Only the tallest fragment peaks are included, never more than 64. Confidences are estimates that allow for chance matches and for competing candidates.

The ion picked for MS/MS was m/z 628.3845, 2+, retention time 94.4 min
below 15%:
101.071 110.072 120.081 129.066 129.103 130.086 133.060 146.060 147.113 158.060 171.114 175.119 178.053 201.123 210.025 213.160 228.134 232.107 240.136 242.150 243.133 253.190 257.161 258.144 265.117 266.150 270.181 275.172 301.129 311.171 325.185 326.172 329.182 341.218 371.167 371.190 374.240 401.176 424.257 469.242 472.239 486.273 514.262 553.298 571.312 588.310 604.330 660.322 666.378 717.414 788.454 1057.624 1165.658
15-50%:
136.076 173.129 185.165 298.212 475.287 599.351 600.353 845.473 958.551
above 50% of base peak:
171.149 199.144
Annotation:
147.113 y1 +K
275.172 y2 +Q
374.240 y3 +V
475.287 y4 +T
604.330 y5 +E
717.414 y6 +L
788.454 y7 +A
845.473 y8 +G
958.551 y9 +I
1057.624 y10 +V
199.144 b2 +VV
298.212 b3 +V
129.103 y1-H2O
130.086 y1-NH3
257.161 y2-H2O
258.144 y2-NH3
171.149 a2
129.066 int. GA
171.114 int. IG
173.129 int. TV-CO
185.165 int. VI-CO
201.123 int. TV
213.160 int. VI
228.134 int. VQ
242.150 int. IGA
243.133 int. LE
270.181 int. VIG
311.171 int. TVQ-H2O
329.182 int. TVQ
341.218 int. VIGA
371.190 int. GALE
101.071 immonium Q
Putative IDs:
  VVVIGALETVQK	very strong, 99%
Mods: none
Molecular formula: C57H102N14O17
Theoretical neutral mass: 1254.7547 Da
Cleavages seen: 10 of 11
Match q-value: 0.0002

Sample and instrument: The proteins were cleaved with trypsin. Measured on Q Exactive HF.